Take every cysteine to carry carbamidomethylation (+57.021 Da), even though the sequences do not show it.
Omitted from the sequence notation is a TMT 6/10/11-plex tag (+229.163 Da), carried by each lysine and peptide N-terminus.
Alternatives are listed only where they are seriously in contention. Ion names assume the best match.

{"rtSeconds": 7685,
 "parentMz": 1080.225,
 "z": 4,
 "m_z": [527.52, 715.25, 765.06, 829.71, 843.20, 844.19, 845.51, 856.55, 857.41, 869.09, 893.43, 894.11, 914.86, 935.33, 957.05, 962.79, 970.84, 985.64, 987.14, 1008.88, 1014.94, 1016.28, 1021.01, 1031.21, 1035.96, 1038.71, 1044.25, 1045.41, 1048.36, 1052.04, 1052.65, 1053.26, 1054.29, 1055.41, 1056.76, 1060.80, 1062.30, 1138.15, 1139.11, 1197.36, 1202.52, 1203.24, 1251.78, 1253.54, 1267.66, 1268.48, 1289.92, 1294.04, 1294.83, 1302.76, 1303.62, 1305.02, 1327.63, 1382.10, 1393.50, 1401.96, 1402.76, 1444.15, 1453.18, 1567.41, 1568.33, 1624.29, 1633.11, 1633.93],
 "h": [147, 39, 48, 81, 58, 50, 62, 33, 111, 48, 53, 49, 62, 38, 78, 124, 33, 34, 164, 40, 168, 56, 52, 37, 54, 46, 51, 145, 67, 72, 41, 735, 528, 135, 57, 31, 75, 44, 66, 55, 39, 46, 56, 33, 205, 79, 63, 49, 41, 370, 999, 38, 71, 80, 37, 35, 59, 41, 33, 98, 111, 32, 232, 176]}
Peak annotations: y(8) at 1053.26, y(8)++ at 527.52, y(10) +SI at 1253.54, y(14)++ at 857.41, y(16)++ +EA at 957.05, b(12)++ at 829.71, b(15)++ +EGE at 987.14, b(19)++ at 1203.24, b(20)++ +E at 1267.66, b(21)++ +A at 1302.76, b(27)++ at 1633.11, b(26)-H2O++ or y(27)++ at 1567.41, y(8) M+1 at 1054.29
Likeliest peptide: HTEDREEGMDVEEGEMGDEEAPTTCSIPIDYNLYR isolated at M+1
Assignment confidence: 85%
Calculated mass: 4315.8671 Da; Bonds covered: 7 of 34; Source protein: THO complex subunit 1 (THOC1, Q96FV9); Protein's organism: Homo sapiens; Measured neutral mass: 4316.871 Da (M+1 peak); Order not shown by the fragments: H1-E12, E13-E15, M16-E19, P22-C25, S26-I27, P28-R35

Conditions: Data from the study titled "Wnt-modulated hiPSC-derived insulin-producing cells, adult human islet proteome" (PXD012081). Organism(s): Homo sapiens. Sample conditions: run type: fraction series; material: hiPSC-derived pancreatic endocrine cells and adult pancreatic islets (mixed in TMT pool); extract: basic pH reversed-phase peptide fraction. Proteins were cut into peptides with trypsin. Measured on Orbitrap Fusion (CID). Fragments were measured at unit resolution, so match them within 0.5 m/z.